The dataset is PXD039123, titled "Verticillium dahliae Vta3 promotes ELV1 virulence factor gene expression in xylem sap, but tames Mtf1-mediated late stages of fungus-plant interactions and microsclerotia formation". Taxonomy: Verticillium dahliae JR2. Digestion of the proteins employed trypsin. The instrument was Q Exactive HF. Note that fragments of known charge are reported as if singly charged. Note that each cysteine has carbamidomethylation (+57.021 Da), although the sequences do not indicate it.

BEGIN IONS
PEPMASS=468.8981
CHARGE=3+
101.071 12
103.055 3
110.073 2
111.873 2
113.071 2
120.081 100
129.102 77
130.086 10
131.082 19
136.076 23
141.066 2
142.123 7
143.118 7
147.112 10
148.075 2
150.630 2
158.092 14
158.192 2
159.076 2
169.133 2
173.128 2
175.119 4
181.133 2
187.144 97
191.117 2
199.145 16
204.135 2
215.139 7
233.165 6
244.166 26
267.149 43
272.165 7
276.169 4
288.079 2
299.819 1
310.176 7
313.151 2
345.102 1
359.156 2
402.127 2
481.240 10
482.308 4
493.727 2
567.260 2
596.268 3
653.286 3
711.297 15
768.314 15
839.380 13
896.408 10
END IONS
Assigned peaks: -
ID: unknown
Neutral mass: 1403.672 Da